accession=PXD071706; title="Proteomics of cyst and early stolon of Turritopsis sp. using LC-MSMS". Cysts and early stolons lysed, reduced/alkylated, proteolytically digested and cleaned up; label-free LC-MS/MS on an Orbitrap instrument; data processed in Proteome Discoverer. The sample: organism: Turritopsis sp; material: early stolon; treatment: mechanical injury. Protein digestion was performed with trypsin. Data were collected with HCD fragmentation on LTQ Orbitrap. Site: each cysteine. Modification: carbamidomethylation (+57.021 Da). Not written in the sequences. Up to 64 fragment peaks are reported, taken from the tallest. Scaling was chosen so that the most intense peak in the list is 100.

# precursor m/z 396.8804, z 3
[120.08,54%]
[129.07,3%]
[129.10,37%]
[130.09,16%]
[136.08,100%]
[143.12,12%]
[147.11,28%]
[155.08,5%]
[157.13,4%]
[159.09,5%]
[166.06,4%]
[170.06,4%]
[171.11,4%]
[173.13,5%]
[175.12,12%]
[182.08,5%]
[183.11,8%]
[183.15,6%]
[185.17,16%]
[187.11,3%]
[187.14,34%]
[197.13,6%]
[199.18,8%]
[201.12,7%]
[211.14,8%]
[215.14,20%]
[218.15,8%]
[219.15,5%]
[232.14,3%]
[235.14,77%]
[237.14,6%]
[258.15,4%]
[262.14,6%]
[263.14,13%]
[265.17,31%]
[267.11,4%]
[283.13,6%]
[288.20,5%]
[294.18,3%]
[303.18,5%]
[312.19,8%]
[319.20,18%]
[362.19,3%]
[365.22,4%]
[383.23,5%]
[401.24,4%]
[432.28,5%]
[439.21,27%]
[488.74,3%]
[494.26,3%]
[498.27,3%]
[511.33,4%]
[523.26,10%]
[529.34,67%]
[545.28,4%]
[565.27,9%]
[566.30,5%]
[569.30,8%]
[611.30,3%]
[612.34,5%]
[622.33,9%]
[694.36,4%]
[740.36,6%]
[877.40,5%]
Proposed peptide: VLVHESVYDK
Chance of being right: 99%
Molecular formula: C54H85N13O17 | Theoretical neutral mass: 1187.6186 Da | Matched intensity: 31% | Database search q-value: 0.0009
Peak annotations: 147.11 -> y1+; 262.14 -> y2+; 611.30 -> y5+; 740.36 -> y6+; 877.40 -> y7+; 439.21 -> y7++; 488.74 -> y8++; 545.28 -> y9++; 129.10 -> y1-H2O+; 130.09 -> y1-NH3+; 185.17 -> a2+; 136.08 -> imm(Y)